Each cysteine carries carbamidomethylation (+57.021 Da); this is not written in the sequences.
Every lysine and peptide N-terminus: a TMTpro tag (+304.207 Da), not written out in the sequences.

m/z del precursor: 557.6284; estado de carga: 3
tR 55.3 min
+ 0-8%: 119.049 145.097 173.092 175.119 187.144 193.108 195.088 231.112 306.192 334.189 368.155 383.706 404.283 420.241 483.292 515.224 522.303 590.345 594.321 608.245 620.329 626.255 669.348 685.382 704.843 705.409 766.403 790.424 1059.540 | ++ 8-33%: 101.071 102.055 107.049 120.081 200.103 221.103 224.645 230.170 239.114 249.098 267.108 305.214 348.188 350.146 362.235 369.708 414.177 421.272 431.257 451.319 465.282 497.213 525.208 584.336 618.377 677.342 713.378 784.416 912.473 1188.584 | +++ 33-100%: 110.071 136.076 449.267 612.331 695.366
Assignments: 483.292 y4, 362.235 b1, 449.267 b2, 612.331 b3, 713.378 b4, 784.416 b5, 912.473 b6, 1059.540 b7, 1188.584 b8, 465.282 y4-H2O, 431.257 b2-H2O, 594.321 b3-H2O, 695.366 b4-H2O, 766.403 b5-H2O, 704.843 b10-H2O²⁺, 421.272 a2, 584.336 a3, 685.382 a4, 145.097 int TA-CO, 173.092 int TA, 200.103 int AQ, 221.103 int HT-H2O, 239.114 int HT, 249.098 int EH-H2O, 267.108 int EH, 350.146 int EHT-H2O, 368.155 int EHT, 414.177 int FEH, 515.224 int FEHT, 101.071 immonium Q, 102.055 immonium E, 110.071 immonium H, 120.081 immonium F, 136.076 immonium Y, 305.214 tag ion
Ranked matches:
#1 GSYTAQFEHTIL, probability 99%
Modifications: only the fixed ones
Elemental formula: C70[13C]7H116N16[15N]2O23
Bonds covered: 8 of 11
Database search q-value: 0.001
Protein: Methionine aminopeptidase 2 (METAP2, P50579)
Specificity: one end was not made by the enzyme

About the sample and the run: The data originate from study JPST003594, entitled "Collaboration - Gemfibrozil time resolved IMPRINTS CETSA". Source organism: Homo sapiens. The sample: strain: PC3; fraction: 7. Peptides were produced with trypsin as the protease. Instrument: Q Exactive; fragmentation: HCD.